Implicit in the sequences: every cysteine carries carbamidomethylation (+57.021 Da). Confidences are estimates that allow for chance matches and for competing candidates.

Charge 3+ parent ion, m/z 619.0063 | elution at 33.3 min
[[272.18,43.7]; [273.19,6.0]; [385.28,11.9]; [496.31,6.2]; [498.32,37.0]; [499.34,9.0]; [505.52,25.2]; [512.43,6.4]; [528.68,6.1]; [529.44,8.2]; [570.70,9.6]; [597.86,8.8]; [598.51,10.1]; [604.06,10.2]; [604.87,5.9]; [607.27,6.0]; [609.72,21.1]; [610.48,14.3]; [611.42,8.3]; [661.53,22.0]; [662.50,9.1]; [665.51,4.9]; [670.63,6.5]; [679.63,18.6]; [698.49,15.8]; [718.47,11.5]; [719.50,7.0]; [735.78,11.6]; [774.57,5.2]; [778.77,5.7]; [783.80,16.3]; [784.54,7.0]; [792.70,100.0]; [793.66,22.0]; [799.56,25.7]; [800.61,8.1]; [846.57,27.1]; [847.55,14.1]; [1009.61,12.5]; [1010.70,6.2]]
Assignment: RLDFEGKPLTSLPEPR
Certainty: 99%
Modified residues: none | Chemical formula: C83H135N23O25 | Protein: Uncharacterized protein (Tb11.01.2340, Q383M2) | Taxon: Trypanosoma brucei
Marked peaks: 792.70 (b14^2+); 272.18 (y2); 498.32 (y4); 846.57 (b7); 799.56 (y7); 505.52 (y9^2+); 661.53 (b5); 679.63 (b12^2+); 698.49 (y6); 847.55 (b7 isotope); 1009.61 (y9); 385.28 (b3); 735.78 (y13^2+); 718.47 (b6); 499.34 (y4 isotope); 597.86 (y11^2+); 611.42 (y5); 800.61 (y7 isotope); 719.50 (b6 isotope); 670.63 (b12-H2O^2+); 1010.70 (y9 isotope); 496.31 (y9-H2O^2+)

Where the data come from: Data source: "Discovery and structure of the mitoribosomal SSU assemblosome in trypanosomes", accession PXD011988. The sample derives from Trypanosoma brucei brucei TREU927. Affinity-purified small subunit assembly intermediate of the Trypanosoma brucei mitochondrial ribosome was analysed by LC-MS/MS to inventory mitoribosomal proteins and maturation factors. The inventory supported a cryo-EM structure. No comparison groups are designed. The sample: strain: TREU927; material: affinity-purified mitoribosomal small subunit assembly intermediate. Protein digestion was performed with trypsin. Instrument for these spectra: LTQ Orbitrap Elite. Fragments were measured at unit resolution, so match them within 0.5 m/z.